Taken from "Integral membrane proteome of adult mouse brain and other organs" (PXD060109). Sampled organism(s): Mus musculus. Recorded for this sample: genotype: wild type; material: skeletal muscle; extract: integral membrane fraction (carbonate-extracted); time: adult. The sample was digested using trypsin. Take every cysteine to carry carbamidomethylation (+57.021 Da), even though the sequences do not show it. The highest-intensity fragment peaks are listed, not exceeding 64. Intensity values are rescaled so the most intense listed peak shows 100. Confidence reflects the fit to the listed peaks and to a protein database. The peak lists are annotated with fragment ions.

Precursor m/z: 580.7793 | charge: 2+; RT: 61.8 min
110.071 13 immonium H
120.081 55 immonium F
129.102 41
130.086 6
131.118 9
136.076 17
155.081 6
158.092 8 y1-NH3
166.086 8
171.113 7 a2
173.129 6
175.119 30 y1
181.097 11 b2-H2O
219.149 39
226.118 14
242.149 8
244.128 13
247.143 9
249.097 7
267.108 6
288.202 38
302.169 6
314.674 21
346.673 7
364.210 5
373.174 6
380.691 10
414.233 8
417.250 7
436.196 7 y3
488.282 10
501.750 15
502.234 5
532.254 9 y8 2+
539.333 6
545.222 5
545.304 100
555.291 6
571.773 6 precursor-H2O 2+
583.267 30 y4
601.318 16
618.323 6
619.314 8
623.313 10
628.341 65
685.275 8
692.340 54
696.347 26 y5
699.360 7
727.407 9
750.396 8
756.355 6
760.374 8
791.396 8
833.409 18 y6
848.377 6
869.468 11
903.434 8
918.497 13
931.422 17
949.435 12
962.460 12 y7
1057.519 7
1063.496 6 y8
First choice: PTEHLFTCR
Est. probability: 99%
Modifications: only the fixed ones
Elemental formula: C50H77N15O15S
Precursor error: -0.3 ppm
Backbone bonds with an ion: 7 of 8
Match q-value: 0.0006
Protein: Protein phosphatase 1 regulatory subunit 3A (Ppp1r3a, Q99MR9)
Position in protein: 675-683
Species: Mus musculus
Observed mass: 1159.544 Da
Peptide ends: one end was not made by the enzyme
Residues whose order the peaks leave open: T7-C8